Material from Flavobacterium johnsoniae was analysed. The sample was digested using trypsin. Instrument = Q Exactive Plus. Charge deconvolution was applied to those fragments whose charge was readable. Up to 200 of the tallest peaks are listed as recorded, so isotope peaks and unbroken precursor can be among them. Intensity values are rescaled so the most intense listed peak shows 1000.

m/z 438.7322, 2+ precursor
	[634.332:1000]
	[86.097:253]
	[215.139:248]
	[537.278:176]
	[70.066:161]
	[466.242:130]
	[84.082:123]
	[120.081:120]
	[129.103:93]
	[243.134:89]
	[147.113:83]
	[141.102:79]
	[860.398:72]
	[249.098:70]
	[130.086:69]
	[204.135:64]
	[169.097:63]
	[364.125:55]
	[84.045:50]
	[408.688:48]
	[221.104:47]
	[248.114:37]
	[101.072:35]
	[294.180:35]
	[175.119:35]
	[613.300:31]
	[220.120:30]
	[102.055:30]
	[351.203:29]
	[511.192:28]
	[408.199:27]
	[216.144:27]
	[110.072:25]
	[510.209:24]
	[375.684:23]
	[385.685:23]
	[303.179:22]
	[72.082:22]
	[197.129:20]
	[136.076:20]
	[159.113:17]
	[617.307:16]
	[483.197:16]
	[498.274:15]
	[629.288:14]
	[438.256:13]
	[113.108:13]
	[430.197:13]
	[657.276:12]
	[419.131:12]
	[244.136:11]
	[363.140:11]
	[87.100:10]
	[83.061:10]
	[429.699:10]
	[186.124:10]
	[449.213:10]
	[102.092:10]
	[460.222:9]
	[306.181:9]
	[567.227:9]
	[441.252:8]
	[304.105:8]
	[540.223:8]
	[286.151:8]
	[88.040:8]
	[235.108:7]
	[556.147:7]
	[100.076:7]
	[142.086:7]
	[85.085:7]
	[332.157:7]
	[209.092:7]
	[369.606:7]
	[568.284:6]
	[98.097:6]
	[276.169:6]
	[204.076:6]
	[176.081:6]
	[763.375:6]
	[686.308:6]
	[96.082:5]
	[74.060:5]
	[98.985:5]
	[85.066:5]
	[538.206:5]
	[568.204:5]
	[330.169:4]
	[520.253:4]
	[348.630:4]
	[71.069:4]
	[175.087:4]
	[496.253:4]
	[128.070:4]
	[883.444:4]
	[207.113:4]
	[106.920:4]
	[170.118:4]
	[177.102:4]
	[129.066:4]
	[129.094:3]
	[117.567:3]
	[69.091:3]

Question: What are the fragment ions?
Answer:
175.119: y_1
303.179: y_2
466.242: y_3
537.278: y_4
634.332: y_5
763.375: y_6
243.134: b_2
286.151: y_2-NH3
449.213: y_3-NH3
520.253: y_4-NH3
617.307: y_5-NH3
215.139: a_2
141.102: PA-CO internal
169.097: PA internal
207.113: AY-CO internal
235.108: AY internal
460.222: PAYQ internal
70.066: immonium P
84.045: immonium E-H2O
86.097: immonium L/I
101.072: immonium Q
102.055: immonium E
136.076: immonium Y
71.069: immonium P isotope
87.100: immonium L/I isotope
216.144: a_2 isotope
244.136: b_2 isotope

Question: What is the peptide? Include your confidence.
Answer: LEPAYQR (prob. 0.99)

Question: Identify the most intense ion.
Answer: m/z 634.332, ion y_5, the last 5 residues (PAYQR), charge 1+.

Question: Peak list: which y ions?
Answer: y1, y2, y3, y4, y5 and y6.